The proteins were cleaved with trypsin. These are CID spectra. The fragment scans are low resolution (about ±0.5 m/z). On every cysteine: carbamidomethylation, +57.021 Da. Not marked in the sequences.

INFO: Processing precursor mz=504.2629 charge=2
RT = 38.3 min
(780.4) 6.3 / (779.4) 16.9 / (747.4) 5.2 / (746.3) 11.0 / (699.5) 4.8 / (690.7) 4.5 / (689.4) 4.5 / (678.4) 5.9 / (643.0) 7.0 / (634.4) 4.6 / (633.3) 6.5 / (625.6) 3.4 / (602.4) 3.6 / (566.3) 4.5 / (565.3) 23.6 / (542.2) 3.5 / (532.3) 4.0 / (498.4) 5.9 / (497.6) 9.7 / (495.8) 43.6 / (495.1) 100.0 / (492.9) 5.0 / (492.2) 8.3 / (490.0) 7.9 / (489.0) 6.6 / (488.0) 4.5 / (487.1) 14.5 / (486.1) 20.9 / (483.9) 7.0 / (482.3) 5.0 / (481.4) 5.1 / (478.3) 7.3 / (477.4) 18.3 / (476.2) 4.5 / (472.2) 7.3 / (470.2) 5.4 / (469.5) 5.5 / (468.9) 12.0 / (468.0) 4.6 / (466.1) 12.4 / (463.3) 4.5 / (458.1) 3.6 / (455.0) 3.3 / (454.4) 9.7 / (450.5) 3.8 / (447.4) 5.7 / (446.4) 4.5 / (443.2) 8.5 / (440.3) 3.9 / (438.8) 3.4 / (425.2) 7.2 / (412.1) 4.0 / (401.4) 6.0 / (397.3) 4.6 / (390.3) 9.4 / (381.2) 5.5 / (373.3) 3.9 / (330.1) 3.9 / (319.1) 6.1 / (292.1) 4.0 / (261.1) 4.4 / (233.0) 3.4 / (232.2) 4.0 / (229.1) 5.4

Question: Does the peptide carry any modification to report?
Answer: Yes. To be listed: oxidation on M6.

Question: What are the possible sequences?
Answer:
  IDTIVM(+15.99)GSR	very strong

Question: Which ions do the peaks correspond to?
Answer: {"495.1": "parent-H2O^2+", "565.3": "y(5)", "779.4": "y(7)", "466.1": "y(4)", "746.3": "b(7)", "390.3": "y(7)^2+", "443.2": "b(4)", "425.2": "b(4)-H2O", "780.4": "y(7) iso1", "319.1": "y(3)", "678.4": "y(6)", "229.1": "b(2)", "747.4": "b(7) iso1", "566.3": "y(5) iso1", "689.4": "b(6)", "330.1": "b(3)", "542.2": "b(5)"}

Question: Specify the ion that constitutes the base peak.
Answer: The peak at m/z 495.1 is assigned to parent-H2O^2+, which represents the whole peptide after loss of water.

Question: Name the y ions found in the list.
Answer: y3, y4, y5, y6 and y7.